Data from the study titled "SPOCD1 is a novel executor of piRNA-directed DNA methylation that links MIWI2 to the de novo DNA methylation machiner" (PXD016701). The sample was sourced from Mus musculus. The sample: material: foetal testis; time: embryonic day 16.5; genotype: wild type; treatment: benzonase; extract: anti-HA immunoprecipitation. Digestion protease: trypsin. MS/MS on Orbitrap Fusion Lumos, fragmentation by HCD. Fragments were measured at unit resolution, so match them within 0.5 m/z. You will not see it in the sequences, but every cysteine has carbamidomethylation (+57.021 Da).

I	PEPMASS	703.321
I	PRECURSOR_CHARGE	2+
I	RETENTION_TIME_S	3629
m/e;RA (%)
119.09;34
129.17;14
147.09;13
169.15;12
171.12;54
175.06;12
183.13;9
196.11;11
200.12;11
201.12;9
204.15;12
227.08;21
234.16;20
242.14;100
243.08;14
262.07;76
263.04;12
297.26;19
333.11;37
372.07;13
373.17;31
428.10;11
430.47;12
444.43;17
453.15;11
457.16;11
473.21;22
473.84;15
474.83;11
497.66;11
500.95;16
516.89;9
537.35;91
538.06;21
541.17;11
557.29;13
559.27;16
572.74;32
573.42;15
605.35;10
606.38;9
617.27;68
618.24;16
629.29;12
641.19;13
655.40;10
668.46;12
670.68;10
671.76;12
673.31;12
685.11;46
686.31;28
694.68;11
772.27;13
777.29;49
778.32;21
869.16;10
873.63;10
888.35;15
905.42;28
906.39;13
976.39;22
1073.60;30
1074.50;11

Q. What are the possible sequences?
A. TCAPAQCPFPTR (prob. 99%)

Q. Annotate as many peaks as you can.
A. 175.06 y1 | 262.07 b2 | 333.11 b3 | 373.17 y3 | 453.15 y7²⁺ | 473.21 a5 | 537.35 y9²⁺ | 572.74 y10²⁺ | 617.27 y5 | 618.24 y5 M+1 | 629.29 b6 | 772.27 b7-NH3 | 777.29 y6 | 778.32 y6 M+1 | 888.35 y7-NH3 | 905.42 y7 | 906.39 y7 M+1 | 976.39 y8 | 1073.60 y9 | 1074.50 y9 M+1

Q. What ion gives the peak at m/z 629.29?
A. The identity of the m/z 629.29 peak is b6: the first 6 residues (TCAPAQ), charge 1+.

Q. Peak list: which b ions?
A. b2, b3 and b6.

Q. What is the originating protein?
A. Kielin/chordin-like protein (Kcp, Q3U492), residues 762 to 773.

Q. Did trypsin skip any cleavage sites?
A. No site was missed.